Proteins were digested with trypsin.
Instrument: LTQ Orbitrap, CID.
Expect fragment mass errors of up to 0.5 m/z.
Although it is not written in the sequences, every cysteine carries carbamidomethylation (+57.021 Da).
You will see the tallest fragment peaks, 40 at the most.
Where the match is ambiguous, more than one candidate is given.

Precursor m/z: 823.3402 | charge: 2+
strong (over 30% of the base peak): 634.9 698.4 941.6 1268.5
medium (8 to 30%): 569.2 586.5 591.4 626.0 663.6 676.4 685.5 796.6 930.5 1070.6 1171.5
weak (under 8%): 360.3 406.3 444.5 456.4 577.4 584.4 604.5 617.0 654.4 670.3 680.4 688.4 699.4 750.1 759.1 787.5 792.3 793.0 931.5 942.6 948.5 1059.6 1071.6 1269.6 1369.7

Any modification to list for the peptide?
No, none to report.

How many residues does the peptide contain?
It has 13 residues.

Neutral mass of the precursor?
Multiplying (m/z − 1.00728) by 2 gives a neutral mass of 1644.666 Da.

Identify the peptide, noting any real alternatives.
EFTPTEKDEYACR - very strong

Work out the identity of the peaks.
{"b3-H2O": 360.3, "y3": 406.3, "y4": 569.2, "y9-H2O 2+": 577.4, "y9 2+": 586.5, "y10-H2O 2+": 626.0, "y10 2+": 634.9, "y11-H2O 2+": 676.4, "y5-H2O": 680.4, "y11 2+": 685.5, "b6-NH3": 688.4, "y5": 698.4, "y5 iso1": 699.4, "y12-H2O 2+": 750.1, "y12 2+": 759.1, "b8-H2O": 930.5, "y7": 941.6, "y7 iso1": 942.6, "b8": 948.5, "b9-H2O": 1059.6, "y8": 1070.6, "y8 iso1": 1071.6, "y9": 1171.5, "y10": 1268.5, "y10 iso1": 1269.6, "y11": 1369.7}

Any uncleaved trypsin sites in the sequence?
The number of missed sites is 1: after K7.